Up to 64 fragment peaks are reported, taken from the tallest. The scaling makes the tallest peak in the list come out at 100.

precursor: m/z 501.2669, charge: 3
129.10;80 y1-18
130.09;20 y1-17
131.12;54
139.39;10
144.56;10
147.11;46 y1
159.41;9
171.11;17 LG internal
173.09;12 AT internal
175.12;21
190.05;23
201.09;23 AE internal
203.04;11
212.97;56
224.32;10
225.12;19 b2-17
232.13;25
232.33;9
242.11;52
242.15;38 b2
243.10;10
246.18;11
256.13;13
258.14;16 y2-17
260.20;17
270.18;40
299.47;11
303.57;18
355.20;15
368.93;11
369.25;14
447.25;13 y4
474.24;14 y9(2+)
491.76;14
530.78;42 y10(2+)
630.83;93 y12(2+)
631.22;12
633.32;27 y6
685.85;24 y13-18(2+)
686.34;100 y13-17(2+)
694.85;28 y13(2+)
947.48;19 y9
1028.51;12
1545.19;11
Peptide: IQAELGEKGEATQK
P(correct): 0.99
Formula: C63H108N18O24; Calculated monoisotopic mass: 1500.7784 Da; Precursor mass error: +0.3 ppm; Explained intensity: 56%; Cleavages seen: 7 of 13; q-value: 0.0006; Protein: Early endosome antigen 1 (EEA1, A0AAA9T7M1); Position in protein: 418-431; Order taken from the database: A3-E4, G6-K8, G9-E10, A11-Q13

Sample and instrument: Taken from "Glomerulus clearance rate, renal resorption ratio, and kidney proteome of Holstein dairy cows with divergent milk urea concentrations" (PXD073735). Organism: Bos taurus. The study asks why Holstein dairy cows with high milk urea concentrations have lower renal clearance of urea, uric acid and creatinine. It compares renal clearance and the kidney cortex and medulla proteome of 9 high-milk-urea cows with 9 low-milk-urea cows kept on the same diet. Conditions of this sample: strain: German Holstein; material: kidney cortex and medulla; medium: total mixed ration, 15% crude protein. The protease used was trypsin. These spectra were measured on Q Exactive HF.